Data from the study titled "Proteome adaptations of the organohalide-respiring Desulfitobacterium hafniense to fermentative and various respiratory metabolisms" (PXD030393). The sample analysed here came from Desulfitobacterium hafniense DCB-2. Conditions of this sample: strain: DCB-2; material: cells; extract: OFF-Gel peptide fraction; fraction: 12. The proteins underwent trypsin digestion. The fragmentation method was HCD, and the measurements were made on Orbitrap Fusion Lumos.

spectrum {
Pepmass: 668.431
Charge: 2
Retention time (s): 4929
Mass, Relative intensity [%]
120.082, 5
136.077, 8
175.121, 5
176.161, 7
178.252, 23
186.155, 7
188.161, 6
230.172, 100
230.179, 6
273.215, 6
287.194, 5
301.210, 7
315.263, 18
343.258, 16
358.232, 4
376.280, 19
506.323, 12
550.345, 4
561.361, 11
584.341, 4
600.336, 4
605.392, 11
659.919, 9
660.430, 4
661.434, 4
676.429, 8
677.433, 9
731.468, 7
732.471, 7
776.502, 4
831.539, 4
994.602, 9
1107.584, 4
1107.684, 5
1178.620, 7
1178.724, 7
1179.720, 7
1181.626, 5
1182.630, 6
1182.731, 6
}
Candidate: (tmt)-IYVAVGQK(tmt), probability 0.99
PTMs: a TMT 6/10/11-plex tag on the N-terminus and a TMT 6/10/11-plex tag on K8
Bonds covered: 6 of 7
Organism: Desulfitobacterium hafniense
Cleavage: one end was not made by the enzyme
Annotation: 230.172 = cleaved tag, 376.280 = y1, 315.263 = a1, 343.258 = b1, 506.323 = b2, 561.361 = y3, 605.392 = b3, 659.919 = prec-17^2+, 136.077 = Imm-Y, 676.429 = b4, 731.468 = y5, 660.430 = y4